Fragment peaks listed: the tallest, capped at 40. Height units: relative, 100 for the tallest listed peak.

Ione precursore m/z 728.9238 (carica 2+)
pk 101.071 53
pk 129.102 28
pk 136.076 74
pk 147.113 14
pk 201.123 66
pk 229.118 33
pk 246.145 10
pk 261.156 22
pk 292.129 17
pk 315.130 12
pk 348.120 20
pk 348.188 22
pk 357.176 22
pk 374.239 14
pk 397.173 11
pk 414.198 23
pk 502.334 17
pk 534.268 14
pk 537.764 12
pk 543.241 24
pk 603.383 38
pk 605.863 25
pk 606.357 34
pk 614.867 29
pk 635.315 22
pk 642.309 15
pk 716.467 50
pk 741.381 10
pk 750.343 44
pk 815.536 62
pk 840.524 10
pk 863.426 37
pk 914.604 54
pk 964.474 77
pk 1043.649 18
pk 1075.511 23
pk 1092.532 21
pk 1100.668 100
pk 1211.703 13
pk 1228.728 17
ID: DLQGEVVITKLNK
Estimated confidence: very high
Other candidates: none
PTMs: none; Intensity explained: 67%; Backbone bonds with an ion: 11 of 12; Source protein: von Willebrand factor type A (Celly_1143, F0RFM3); Organism: Cellulophaga lytica; Precursor neutral mass: 1455.833 Da
Ion assignments: 1100.668 y(10), 201.123 a(2), 815.536 y(7), 914.604 y(8), 101.071 imm(Q), 716.467 y(6), 603.383 y(5), 606.357 y(11)-NH3 2+, 229.118 b(2), 614.867 y(11) 2+, 129.102 y(1)-H2O, 605.863 y(11)-H2O 2+, 543.241 b(5), 414.198 b(4), 261.156 y(2), 357.176 b(3), 1043.649 y(9), 502.334 y(4), 1228.728 y(11), 642.309 b(6), 374.239 y(3), 147.113 y(1), 1211.703 y(11)-NH3, 315.130 int QGE, 397.173 b(4)-NH3, 741.381 b(7)
Another precursor seems to contribute: DSYQTIDTWSNK [z=2] - 348.188 y(3), 534.268 y(4), 635.315 y(5), 750.343 y(6), 863.426 y(7), 964.474 y(8), 1092.532 y(9)

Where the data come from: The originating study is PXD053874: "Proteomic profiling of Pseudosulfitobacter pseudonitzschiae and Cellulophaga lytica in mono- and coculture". Species listed for the study: Cellulophaga lytica and Pseudosulfitobacter pseudonitzschiae. Experimental condition: material: cells from agar colonies; medium: RMAR agar (1.2% agar). The protease used was trypsin. For these measurements the instrument was Orbitrap Exploris 480 and fragmentation was done by HCD.